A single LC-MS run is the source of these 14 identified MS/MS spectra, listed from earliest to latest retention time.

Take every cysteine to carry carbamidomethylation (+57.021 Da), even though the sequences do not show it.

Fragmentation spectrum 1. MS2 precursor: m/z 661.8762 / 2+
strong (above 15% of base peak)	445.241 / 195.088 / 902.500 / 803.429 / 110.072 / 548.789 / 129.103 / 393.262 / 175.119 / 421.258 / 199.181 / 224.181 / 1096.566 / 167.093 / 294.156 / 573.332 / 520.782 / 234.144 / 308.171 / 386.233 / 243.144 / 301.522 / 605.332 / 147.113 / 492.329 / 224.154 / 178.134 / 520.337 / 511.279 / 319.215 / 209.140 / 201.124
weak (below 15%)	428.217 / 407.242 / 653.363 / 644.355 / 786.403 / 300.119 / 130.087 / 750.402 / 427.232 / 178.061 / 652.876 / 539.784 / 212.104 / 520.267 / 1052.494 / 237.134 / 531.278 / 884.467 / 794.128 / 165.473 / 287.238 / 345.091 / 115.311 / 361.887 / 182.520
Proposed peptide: ILGHVTEKPNSK
Probability: 99%
Other candidates: n/a
Ions assigned:
H immonium: 110.072
y1-H2O: 129.103
y1-NH3: 130.087
y1: 147.113
int(GH-CO): 167.093
int(GH): 195.088
a2: 199.181
int(VT): 201.124
int(HV-CO): 209.140
int(PN): 212.104
y2: 234.144
int(HV): 237.134
int(GHV): 294.156
int(LGH): 308.171
a4: 393.262
int(LGHV): 407.242
b4: 421.258
y4-H2O: 427.232
y4-NH3: 428.217
y4: 445.241
y9-H2O^2+: 511.279
y10-H2O^2+: 539.784
y10^2+: 548.789
y5: 573.332
y11^2+: 605.332
precursor-H2O^2+: 652.876
precursor-NH3^2+: 653.363
b7: 750.402
y7-NH3: 786.403
y7: 803.429
y8-H2O: 884.467
y8: 902.500
y10: 1096.566

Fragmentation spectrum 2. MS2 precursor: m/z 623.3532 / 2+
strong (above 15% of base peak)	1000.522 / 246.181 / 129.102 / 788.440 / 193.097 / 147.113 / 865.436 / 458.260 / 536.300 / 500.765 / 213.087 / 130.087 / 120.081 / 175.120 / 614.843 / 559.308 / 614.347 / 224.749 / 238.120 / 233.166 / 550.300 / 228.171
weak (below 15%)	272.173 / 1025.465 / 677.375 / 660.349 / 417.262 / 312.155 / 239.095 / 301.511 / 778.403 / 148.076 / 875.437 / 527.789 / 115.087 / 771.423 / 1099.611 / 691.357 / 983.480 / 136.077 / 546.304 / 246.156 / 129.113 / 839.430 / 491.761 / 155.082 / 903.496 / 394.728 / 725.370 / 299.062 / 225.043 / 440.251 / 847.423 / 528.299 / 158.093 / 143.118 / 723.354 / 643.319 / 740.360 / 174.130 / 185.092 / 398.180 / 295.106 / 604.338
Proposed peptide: FLRENKPDVK
Probability: 99%
Other candidates: n/a
Ions assigned:
F immonium: 120.081
y1-H2O: 129.102
R immonium: 129.113
y1-NH3: 130.087
y1: 147.113
int(PD-CO): 185.092
int(PD): 213.087
y2-H2O: 228.171
a2: 233.166
y2: 246.181
int(PDV): 312.155
b6^2+: 394.728
b3: 417.262
y4-H2O: 440.251
y4: 458.260
b8-H2O^2+: 491.761
b8^2+: 500.765
b4-H2O: 528.299
b4: 546.304
b9^2+: 550.300
precursor-H2O^2+: 614.347
precursor-NH3^2+: 614.843
b5-NH3: 643.319
b5: 660.349
b6-NH3: 771.423
b6: 788.440
b8: 1000.522

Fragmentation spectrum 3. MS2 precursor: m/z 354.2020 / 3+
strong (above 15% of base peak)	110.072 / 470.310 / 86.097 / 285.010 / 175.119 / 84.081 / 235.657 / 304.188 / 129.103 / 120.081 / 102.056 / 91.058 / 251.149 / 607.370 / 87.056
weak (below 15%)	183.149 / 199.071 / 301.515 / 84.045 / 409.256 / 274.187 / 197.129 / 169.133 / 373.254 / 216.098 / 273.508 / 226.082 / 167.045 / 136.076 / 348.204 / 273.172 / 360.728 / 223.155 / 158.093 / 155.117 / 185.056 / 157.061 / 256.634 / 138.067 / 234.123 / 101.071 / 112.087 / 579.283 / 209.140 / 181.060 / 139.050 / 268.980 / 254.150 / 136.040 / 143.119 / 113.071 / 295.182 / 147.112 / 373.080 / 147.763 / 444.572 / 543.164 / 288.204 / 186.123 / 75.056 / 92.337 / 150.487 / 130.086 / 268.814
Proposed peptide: NEPLHPVVR
Probability: 99%
Other candidates: n/a
Ions assigned:
E-H2O immonium: 84.045
L/I immonium: 86.097
a1: 87.056
E immonium: 102.056
H immonium: 110.072
R-NH3 immonium: 112.087
y1-NH3: 158.093
int(PV-CO): 169.133
y1: 175.119
int(PV): 197.129
a2: 216.098
int(LH-CO): 223.155
b2-H2O: 226.082
y4^2+: 235.657
int(LH): 251.149
y7^3+: 273.172
y2: 274.187
y5^2+: 304.188
int(PLH): 348.204
y6^2+: 360.728
y3: 373.254
y7^2+: 409.256
y4: 470.310
y5: 607.370

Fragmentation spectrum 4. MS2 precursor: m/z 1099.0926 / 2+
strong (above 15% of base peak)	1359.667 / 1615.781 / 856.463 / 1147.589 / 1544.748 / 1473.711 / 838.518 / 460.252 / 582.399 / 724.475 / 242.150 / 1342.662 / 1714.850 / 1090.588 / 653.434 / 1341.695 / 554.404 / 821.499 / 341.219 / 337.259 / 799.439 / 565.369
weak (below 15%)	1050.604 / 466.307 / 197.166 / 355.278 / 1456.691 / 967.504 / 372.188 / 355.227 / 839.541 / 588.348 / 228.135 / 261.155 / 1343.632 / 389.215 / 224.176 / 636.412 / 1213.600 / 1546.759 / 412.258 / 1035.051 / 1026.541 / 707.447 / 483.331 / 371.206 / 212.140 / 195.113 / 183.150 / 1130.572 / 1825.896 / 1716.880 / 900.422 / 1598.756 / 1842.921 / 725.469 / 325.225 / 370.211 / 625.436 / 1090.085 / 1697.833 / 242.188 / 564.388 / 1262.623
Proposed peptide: KLIQVAANPDYQGPNKAQNK
Probability: 99%
Other candidates: n/a
Ions assigned:
b2-H2O: 224.176
int(QV): 228.135
int(IQ): 242.150
b2: 242.188
y2: 261.155
b3-H2O: 337.259
int(IQV): 341.219
int(QVAA): 370.211
y3-H2O: 371.206
y3-NH3: 372.188
y3: 389.215
int(IQVA): 412.258
y4: 460.252
b4-NH3: 466.307
b4: 483.331
a5: 554.404
b5-H2O: 564.388
b5-NH3: 565.369
b5: 582.399
y5: 588.348
a6: 625.436
b6-NH3: 636.412
b6: 653.434
b7-NH3: 707.447
b7: 724.475
y7: 799.439
b8-NH3: 821.499
b8: 838.518
y8: 856.463
y9-NH3: 967.504
y19-NH3^2+: 1026.541
y19^2+: 1035.051
b10: 1050.604
precursor-H2O^2+: 1090.085
precursor-NH3^2+: 1090.588
y10-NH3: 1130.572
y10: 1147.589
y11: 1262.623
y12: 1359.667
y13-NH3: 1456.691
y13: 1473.711
y14: 1544.748
y15-NH3: 1598.756
y15: 1615.781
y16-NH3: 1697.833
y16: 1714.850
y17-NH3: 1825.896
y17: 1842.921

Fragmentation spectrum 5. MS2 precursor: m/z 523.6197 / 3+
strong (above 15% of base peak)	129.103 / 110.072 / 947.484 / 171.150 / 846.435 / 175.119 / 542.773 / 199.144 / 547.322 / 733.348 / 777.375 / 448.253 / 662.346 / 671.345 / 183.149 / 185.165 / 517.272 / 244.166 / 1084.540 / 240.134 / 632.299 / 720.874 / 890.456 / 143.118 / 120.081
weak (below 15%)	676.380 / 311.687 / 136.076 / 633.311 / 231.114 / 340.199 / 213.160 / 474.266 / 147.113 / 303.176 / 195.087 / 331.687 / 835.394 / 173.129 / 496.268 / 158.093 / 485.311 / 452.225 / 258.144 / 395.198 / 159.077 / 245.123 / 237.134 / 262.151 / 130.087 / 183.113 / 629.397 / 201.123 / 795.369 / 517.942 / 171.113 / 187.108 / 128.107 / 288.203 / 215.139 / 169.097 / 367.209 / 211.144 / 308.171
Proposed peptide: KVSAVHGLDDVSVSR
Probability: 99%
Other candidates: n/a
Ions assigned:
H immonium: 110.072
int(AV-CO): 143.118
y1-NH3: 158.093
int(SA): 159.077
int(VS-H2O): 169.097
int(AV): 171.113
y1: 175.119
int(VS): 187.108
int(HG): 195.087
b2-NH3: 211.144
int(VH): 237.134
int(VSA-H2O): 240.134
y2-NH3: 245.123
int(VSA): 258.144
y2: 262.151
b6-NH3^2+: 303.176
int(AVH): 308.171
b6^2+: 311.687
b7-NH3^2+: 331.687
b7^2+: 340.199
y4: 448.253
b5: 485.311
precursor-NH3^3+: 517.942
y10^2+: 542.773
y5: 547.322
y6: 662.346
y13^2+: 671.345
y14^2+: 720.874
y7: 777.375
y8: 890.456
y9: 947.484
y10: 1084.540

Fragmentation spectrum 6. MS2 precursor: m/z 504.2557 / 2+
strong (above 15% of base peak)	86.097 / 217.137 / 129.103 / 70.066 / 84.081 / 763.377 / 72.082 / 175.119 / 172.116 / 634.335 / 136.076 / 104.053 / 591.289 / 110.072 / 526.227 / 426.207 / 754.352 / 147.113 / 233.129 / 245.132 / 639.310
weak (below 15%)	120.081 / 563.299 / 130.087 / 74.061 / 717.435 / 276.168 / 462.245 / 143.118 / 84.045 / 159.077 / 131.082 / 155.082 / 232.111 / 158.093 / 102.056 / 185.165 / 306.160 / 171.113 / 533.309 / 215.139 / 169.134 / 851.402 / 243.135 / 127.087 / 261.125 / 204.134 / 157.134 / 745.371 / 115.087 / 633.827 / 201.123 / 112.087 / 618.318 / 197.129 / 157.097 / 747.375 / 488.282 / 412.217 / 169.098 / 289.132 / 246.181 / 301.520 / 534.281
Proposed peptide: MIEAGTVMR
Probability: 99%
Other candidates: n/a
Ions assigned:
V immonium: 72.082
T immonium: 74.061
E-H2O immonium: 84.045
L/I immonium: 86.097
E immonium: 102.056
M immonium: 104.053
R-NH3 immonium: 112.087
y1-NH3: 158.093
y1: 175.119
a2: 217.137
b2: 245.132
y2-NH3: 289.132
y2: 306.160
y5: 563.299
y6: 634.335
y7-H2O: 745.371
y7: 763.377

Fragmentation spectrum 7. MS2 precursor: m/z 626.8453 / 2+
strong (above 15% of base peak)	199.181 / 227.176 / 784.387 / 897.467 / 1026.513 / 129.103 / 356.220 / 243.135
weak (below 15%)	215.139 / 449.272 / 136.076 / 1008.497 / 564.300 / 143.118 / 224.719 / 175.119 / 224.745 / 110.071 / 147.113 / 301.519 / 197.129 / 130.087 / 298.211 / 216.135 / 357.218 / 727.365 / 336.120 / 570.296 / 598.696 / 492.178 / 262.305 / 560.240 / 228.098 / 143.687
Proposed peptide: ILEIGYDSSKK
Probability: 99%
Other candidates: n/a
Ions assigned:
y1-H2O: 129.103
y1-NH3: 130.087
Y immonium: 136.076
y1: 147.113
a2: 199.181
int(LE-CO): 215.139
int(SK): 216.135
b2: 227.176
int(LE): 243.135
int(GYD): 336.120
b3: 356.220
y4: 449.272
y5: 564.300
y10^2+: 570.296
y6: 727.365
y7: 784.387
y8: 897.467
y9-H2O: 1008.497
y9: 1026.513

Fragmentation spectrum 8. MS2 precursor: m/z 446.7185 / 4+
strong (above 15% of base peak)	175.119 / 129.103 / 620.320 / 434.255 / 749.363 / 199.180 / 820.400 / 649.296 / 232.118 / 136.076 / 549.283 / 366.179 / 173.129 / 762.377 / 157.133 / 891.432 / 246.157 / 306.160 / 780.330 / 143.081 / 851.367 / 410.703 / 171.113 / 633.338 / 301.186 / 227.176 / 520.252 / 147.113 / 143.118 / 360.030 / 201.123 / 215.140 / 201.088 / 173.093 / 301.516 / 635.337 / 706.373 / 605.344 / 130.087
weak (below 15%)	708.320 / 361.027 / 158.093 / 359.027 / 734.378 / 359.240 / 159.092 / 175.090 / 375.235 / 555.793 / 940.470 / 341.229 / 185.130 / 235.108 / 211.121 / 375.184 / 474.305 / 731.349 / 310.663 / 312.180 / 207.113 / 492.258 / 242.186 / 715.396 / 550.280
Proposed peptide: LARYEEMAAEADKMR
Probability: 99%
Other candidates: n/a
Ions assigned:
Y immonium: 136.076
int(AA): 143.081
a2: 157.133
y1-NH3: 158.093
int(AE-CO): 173.093
y1: 175.119
b2: 185.130
int(AE): 201.088
y2: 306.160
y5^2+: 310.663
b3: 341.229
y6-H2O^2+: 366.179
y6^2+: 375.184
y7^2+: 410.703
y3: 434.255
int(ARYE): 520.252
y4: 549.283
a5: 605.344
y5: 620.320
b5: 633.338
y6-H2O: 731.349
y6: 749.363
b6: 762.377
y7: 820.400
y8: 891.432

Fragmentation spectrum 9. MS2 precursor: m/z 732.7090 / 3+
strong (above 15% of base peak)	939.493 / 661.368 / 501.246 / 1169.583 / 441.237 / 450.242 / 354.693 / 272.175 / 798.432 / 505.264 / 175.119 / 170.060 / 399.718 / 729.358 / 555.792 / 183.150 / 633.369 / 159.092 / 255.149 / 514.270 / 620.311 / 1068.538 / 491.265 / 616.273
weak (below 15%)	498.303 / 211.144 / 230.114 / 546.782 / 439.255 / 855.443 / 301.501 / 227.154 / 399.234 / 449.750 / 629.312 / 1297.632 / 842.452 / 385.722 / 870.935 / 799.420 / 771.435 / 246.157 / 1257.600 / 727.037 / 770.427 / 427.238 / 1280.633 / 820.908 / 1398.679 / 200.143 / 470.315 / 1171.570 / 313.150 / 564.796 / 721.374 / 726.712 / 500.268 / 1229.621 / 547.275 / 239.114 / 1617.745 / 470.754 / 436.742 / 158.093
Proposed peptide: RLEVYHTQTEPIIDYYR
Probability: 99%
Other candidates: n/a
Ions assigned:
y1-NH3: 158.093
y1: 175.119
int(PI-CO): 183.150
int(PI): 211.144
int(TQ): 230.114
int(HT): 239.114
b3: 399.234
b6^2+: 399.718
int(PIID): 439.255
b7-H2O^2+: 441.237
b7^2+: 450.242
b4: 498.303
y3: 501.246
b8-H2O^2+: 505.264
b8^2+: 514.270
b9-H2O^2+: 555.792
b9^2+: 564.796
y4: 616.273
b10-H2O^2+: 620.311
b10^2+: 629.312
a5: 633.369
b5: 661.368
precursor-H2O^3+: 726.712
precursor-NH3^3+: 727.037
y5: 729.358
a6: 770.427
b6: 798.432
y6: 842.452
y7: 939.493
y8: 1068.538
y9: 1169.583
y10-NH3: 1280.633
y10: 1297.632
y11: 1398.679

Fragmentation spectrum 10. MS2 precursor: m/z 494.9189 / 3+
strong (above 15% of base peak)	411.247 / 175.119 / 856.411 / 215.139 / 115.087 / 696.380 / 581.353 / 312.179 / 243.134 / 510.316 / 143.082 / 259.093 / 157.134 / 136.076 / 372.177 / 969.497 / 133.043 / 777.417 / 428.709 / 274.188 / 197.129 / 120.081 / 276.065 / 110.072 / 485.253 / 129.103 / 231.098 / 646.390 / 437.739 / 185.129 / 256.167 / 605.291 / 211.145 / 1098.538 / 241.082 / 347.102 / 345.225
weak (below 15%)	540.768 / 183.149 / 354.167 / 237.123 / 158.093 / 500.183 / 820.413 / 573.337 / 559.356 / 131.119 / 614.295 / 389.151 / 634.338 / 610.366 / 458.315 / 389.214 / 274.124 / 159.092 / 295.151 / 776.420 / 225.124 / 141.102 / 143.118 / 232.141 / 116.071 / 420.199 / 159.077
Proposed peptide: AALEELCDAVVHR
Probability: 99%
Other candidates: n/a
Ions assigned:
H immonium: 110.072
a2: 115.087
C(cam) immonium: 133.043
b2: 143.082
int(AL-CO): 157.134
y1-NH3: 158.093
y1: 175.119
int(AL): 185.129
int(LE-CO): 215.139
int(LE-H2O): 225.124
int(EE-CO): 231.098
int(EE-H2O): 241.082
int(LE): 243.134
b3: 256.167
int(EE): 259.093
int(LC): 274.124
int(CD): 276.065
y2-NH3: 295.151
y2: 312.179
int(CDA): 347.102
int(LEE-H2O): 354.167
int(LEE): 372.177
int(LCD): 389.151
y3: 411.247
y7-NH3^2+: 420.199
y7^2+: 428.709
y8^2+: 485.253
y4: 510.316
y9-H2O^2+: 540.768
y5: 581.353
y10-H2O^2+: 605.291
y10^2+: 614.295
y6: 696.380
y7: 856.411
y8: 969.497
y9: 1098.538

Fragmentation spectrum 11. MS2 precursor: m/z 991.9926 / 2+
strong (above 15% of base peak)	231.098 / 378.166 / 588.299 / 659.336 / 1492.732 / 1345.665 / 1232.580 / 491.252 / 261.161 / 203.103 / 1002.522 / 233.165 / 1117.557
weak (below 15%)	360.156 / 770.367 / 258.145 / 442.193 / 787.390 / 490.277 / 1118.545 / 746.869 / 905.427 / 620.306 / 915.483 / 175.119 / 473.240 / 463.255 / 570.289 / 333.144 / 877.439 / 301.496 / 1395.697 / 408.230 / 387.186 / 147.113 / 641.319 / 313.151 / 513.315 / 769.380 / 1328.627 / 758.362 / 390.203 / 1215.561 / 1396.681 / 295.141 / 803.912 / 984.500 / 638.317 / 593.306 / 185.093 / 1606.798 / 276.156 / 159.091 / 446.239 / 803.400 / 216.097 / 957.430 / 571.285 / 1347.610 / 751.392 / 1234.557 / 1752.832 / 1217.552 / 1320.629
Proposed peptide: TEFLFLDDSKQAPSQEK
Probability: 99%
Other candidates: n/a
Ions assigned:
y1: 147.113
int(PS): 185.093
a2: 203.103
int(SQ): 216.097
b2: 231.098
int(FL-CO): 233.165
y2-H2O: 258.145
int(FL): 261.161
y2: 276.156
int(PSQ-H2O): 295.141
int(PSQ): 313.151
b3-H2O: 360.156
b3: 378.166
y3-NH3: 387.186
int(EFL): 390.203
int(FLF): 408.230
int(PSQE): 442.193
a4: 463.255
b4-H2O: 473.240
b4: 491.252
y5-H2O: 570.289
y5: 588.299
b5-H2O: 620.306
b5: 638.317
y6-H2O: 641.319
y6: 659.336
b13^2+: 746.869
b6: 751.392
y7-H2O: 769.380
y7-NH3: 770.367
y7: 787.390
y14^2+: 803.400
y8: 915.483
y9-H2O: 984.500
y9: 1002.522
y10: 1117.557
y11-NH3: 1215.561
y11: 1232.580
y12-NH3: 1328.627
y12: 1345.665
b12: 1395.697
b13: 1492.732

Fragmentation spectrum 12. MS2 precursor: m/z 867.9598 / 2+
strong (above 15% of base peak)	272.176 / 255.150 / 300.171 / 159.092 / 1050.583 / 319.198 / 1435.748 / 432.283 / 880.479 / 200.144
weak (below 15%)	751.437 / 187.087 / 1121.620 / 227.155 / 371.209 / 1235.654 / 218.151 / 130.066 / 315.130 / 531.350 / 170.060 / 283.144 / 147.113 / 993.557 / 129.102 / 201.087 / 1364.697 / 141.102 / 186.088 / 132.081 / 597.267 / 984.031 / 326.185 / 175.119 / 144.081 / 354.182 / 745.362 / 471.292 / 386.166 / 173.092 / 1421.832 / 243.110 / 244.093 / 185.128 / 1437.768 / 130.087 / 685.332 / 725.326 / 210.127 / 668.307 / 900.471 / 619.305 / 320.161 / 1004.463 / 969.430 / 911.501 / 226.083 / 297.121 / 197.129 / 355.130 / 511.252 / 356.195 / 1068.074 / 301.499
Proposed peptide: WIAENAGLEGYVITAK
Probability: 99%
Other candidates: n/a
Ions assigned:
y1-H2O: 129.102
y1-NH3: 130.087
y1: 147.113
W immonium: 159.092
int(TA): 173.092
int(IA): 185.128
int(NA): 186.088
int(AE): 201.087
y2: 218.151
int(EN-H2O): 226.083
int(NAG): 243.110
int(EN): 244.093
a2: 272.176
int(AEN-H2O): 297.121
b2: 300.171
int(AEN): 315.130
y3: 319.198
int(GYV): 320.161
int(NAGL): 356.195
b3: 371.209
int(AENA): 386.166
y4: 432.283
y5: 531.350
b5-NH3: 597.267
b6-NH3: 668.307
b6: 685.332
b7-NH3: 725.326
y7: 751.437
y8: 880.479
y9: 993.557
y10: 1050.583
y11: 1121.620
y12: 1235.654
y13: 1364.697
y14: 1435.748

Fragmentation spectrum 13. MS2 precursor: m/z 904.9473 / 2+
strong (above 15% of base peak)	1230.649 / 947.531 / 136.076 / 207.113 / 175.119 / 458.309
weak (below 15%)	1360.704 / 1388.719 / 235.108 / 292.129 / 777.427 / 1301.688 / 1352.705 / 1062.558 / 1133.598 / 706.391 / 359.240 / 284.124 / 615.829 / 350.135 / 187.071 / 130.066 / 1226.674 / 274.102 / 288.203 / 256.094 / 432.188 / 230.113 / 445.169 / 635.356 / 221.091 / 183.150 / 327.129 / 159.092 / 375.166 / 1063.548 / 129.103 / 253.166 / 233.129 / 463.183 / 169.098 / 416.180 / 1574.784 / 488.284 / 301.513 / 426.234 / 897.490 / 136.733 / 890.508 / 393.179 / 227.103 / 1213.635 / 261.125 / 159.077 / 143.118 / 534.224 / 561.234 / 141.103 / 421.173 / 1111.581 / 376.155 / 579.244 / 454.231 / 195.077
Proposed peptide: AYGESAPADGLAAFEALR
Probability: 99%
Other candidates: n/a
Ions assigned:
Y immonium: 136.076
int(AP-CO): 141.103
int(SA): 159.077
int(AP): 169.098
y1: 175.119
int(GE): 187.071
a2: 207.113
int(YG): 221.091
b2: 235.108
int(GES-H2O): 256.094
int(GES): 274.102
int(PAD): 284.124
y2: 288.203
b3: 292.129
int(YGE): 350.135
y3: 359.240
a4: 393.179
b4: 421.173
int(PADGL): 454.231
y4: 488.284
b6-H2O: 561.234
b6: 579.244
y12^2+: 615.829
y5: 635.356
y6: 706.391
y7: 777.427
y8: 890.508
y9: 947.531
y10: 1062.558
y11: 1133.598
y12-NH3: 1213.635
y12: 1230.649
y13: 1301.688
y14: 1388.719
y16: 1574.784

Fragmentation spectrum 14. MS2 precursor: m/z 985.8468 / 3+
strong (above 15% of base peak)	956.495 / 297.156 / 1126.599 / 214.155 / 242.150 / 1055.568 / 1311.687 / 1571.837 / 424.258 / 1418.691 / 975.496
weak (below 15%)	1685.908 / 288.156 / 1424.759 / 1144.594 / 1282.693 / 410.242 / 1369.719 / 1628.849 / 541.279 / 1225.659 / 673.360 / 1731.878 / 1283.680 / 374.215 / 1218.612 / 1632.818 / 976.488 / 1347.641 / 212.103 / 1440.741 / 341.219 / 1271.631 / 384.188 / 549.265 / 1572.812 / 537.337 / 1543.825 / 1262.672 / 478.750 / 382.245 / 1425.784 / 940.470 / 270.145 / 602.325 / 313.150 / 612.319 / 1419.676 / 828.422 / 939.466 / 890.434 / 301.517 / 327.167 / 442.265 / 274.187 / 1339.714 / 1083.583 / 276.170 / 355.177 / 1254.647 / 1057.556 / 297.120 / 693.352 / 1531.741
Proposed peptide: FKQGEQGSIPAQIMASGVAVPWAVEAQR
Probability: 90%
Other candidates: n/a
Ions assigned:
b2: 276.170
int(PAQ): 297.156
int(PWA): 355.177
y3: 374.215
int(IPAQ): 410.242
y8^2+: 478.750
int(PAQIM): 541.279
y5: 602.325
int(PAQIMA): 612.319
y6: 673.360
b16-H2O^2+: 828.422
y8-NH3: 939.466
y8-NH3 iso1: 940.470
y8: 956.495
b9: 975.496
y9: 1055.568
y10: 1126.599
b24-NH3^2+: 1218.612
y11: 1225.659
b12: 1271.631
y12: 1282.693
y13: 1369.719
y14: 1440.741

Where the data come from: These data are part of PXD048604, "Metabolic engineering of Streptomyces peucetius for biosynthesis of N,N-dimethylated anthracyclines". Material from Streptomyces peucetius subsp. caesius was analysed. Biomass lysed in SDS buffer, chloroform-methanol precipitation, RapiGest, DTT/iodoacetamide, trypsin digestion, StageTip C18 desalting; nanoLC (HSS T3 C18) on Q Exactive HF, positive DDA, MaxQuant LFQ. The enzyme used for digestion was trypsin. The instrument in this experiment was Q Exactive HF; ions were fragmented by HCD.